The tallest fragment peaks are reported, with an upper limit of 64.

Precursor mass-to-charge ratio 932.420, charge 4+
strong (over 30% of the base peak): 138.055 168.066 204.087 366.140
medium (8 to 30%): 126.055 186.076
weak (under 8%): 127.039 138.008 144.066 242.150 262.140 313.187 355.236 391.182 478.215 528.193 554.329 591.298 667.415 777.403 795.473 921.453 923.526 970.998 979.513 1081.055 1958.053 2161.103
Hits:
  LQLQALQQNGSSVLSEDK, glycosylated (about 1769 Da of glycan, composition uncertain), 0.90
Assigned peaks: 262.14 = y2; 391.18 = y3; 478.22 = y4; 591.30 = y5; 777.40 = y7; 921.45 = y9; 242.15 = b2; 355.24 = b3; 554.33 = b5; 667.42 = b6; 795.47 = b7; 923.53 = b8; 138.06 = HexNAc fragment oxonium; 144.07 = HexNAc fragment oxonium; 168.07 = HexNAc-2H2O oxonium; 186.08 = HexNAc-H2O oxonium; 204.09 = HexNAc oxonium; 366.14 = HexHexNAc oxonium; 528.19 = Hex2HexNAc oxonium; 979.51 = Y0(2+); 1081.06 = Y1(2+); 2161.10 = Y1; 313.19 = int(LQA)

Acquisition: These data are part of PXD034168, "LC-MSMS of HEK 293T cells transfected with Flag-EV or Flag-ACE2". The biological material was derived from Homo sapiens. Sample details: strain: HEK293T; material: cell lysate; genotype: Flag-ACE2 overexpression; treatment: bait: Flag-ACE2; extract: anti-FLAG M2 immunoprecipitation, whole gel lane. Protease used: trypsin. Instrument used: Q Exactive HF. Fragmentation used: HCD.